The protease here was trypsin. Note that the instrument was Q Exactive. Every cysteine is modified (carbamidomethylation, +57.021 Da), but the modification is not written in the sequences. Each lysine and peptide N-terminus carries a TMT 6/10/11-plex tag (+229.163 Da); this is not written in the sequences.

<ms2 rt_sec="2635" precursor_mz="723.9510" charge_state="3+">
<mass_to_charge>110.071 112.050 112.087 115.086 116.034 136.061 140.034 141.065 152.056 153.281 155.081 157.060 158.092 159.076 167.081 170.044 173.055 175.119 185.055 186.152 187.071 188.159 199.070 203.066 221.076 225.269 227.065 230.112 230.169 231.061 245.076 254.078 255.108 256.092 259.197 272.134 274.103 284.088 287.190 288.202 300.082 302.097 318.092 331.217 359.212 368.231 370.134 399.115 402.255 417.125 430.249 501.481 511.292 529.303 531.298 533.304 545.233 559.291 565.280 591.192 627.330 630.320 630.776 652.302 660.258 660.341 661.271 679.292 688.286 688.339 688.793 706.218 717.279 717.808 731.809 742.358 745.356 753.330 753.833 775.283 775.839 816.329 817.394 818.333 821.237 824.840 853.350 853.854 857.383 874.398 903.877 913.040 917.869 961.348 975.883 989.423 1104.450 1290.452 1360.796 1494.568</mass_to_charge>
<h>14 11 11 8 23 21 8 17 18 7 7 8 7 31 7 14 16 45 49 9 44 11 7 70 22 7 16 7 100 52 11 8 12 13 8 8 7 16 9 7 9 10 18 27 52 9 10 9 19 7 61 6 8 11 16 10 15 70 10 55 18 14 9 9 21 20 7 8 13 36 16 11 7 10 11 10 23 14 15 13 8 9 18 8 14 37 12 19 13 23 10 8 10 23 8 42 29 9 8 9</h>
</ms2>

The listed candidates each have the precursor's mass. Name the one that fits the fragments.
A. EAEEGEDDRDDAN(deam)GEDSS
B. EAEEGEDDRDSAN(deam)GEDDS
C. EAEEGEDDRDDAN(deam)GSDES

B, peptide EAEEGEDDRDSAN(deam)GEDDS. Per candidate, the matched b and y ions number 10 for A, 15 for B and 10 for C.

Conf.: 0.98
Assignments: 112.087 [immonium R-NH3]; 203.066 [y(2)-H2O]; 221.076 [y(2)]; 230.169 [whole tag]; 256.092 [internal DSA-H2O]; 274.103 [internal DSA]; 284.088 [internal GED-H2O]; 302.097 [internal GED]; 318.092 [y(3)-H2O]; 331.217 [a(1)]; 359.212 [b(1)]; 402.255 [a(2)]; 417.125 [internal GEDD]; 430.249 [b(2)]; 531.298 [a(3)]; 559.291 [b(3)]; 630.776 [b(9)^2]; 660.341 [a(4)]; 679.292 [b(10)-H2O^2]; 688.286 [b(10)^2]; 688.339 [b(4)]; 688.793 [b(10)^2+i]; 731.809 [b(11)^2]; 745.356 [b(5)]; 816.329 [b(13)-NH3^2]; 824.840 [b(13)^2]; 853.350 [b(14)^2]; 853.854 [b(14)^2+i]; 874.398 [b(6)]; 917.869 [b(15)^2]; 989.423 [b(7)]; 1104.450 [b(8)]